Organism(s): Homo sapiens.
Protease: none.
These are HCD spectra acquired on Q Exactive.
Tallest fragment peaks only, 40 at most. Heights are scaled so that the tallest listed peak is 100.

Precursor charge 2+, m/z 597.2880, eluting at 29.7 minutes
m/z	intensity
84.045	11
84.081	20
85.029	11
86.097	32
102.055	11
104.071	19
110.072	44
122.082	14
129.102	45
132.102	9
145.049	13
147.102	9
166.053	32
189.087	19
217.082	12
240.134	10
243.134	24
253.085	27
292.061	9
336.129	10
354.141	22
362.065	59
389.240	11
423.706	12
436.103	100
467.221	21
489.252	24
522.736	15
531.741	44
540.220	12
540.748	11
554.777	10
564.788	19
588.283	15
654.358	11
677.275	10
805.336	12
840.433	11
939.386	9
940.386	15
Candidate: SEHWHQKEL (high, 99%)
Elemental formula: C53H76N16O16
Monoisotopic mass: 1192.5625 Da
Error: -0.9 ppm
Explained intensity: 49%
Cleavages seen: 7 of 8
From protein: Nuclear factor interleukin-3-regulated protein (NFIL3, Q16649)
Location: 395-403
Precursor neutral mass: 1192.561 Da
Residues whose order the peaks leave open: S1-E2
Peak assignments:
E-H2O immonium	84.045
K-NH3 immonium	84.081
L/I immonium	86.097
E immonium	102.055
H immonium	110.072
y1	132.102
a2	189.087
b2	217.082
y2-H2O	243.134
b3-H2O	336.129
b3	354.141
y3	389.240
b7++	467.221
y7++	489.252
b8-H2O++	522.736
b8++	531.741
b4	540.220
precursor-H2O++	588.283
y5	654.358
b5	677.275
b6	805.336
y6	840.433